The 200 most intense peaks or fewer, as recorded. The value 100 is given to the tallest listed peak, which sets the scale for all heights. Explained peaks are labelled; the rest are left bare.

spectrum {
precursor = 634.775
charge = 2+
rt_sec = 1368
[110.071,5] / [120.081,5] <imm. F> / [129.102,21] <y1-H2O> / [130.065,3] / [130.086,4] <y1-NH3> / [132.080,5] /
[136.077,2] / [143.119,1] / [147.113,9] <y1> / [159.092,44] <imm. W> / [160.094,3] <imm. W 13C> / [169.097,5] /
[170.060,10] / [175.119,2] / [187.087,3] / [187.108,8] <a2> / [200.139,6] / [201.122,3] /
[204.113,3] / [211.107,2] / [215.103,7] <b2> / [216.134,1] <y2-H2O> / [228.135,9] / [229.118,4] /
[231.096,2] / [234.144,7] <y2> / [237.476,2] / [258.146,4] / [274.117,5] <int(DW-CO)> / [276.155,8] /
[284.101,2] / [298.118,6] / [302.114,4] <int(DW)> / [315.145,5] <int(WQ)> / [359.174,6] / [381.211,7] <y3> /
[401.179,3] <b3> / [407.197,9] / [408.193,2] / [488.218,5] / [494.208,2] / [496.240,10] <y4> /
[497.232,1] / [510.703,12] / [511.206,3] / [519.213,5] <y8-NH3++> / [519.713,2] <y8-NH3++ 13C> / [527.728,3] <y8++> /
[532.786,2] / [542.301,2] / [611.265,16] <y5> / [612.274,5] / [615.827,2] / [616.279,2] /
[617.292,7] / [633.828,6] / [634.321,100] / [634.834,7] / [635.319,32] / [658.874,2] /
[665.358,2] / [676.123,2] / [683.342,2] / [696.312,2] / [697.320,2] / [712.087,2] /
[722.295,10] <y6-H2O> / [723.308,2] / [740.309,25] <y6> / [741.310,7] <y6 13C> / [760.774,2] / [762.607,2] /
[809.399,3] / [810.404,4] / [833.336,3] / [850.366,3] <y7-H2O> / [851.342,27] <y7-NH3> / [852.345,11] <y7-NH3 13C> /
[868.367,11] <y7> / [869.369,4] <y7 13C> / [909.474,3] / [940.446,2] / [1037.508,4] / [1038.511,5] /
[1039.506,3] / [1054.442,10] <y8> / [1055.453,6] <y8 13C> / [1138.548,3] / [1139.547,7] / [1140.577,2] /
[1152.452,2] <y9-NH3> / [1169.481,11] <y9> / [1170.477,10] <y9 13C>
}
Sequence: VDWQEN[+0.9840]DFSK
P(correct): 0.99
Calculated monoisotopic mass: 1267.5357 Da | Bond coverage: 9 of 9 | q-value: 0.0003 | Organism: Homo sapiens | Precursor neutral mass: 1267.535 Da | Residues the ladder does not order: none

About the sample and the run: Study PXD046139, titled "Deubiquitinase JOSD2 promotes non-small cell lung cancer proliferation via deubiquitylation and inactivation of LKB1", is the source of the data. Species: Homo sapiens. Sample conditions: material: cell lysate affinity pull-down. Digestion: trypsin. Mass spectrometer: Q Exactive Plus. Fragmentation method: HCD.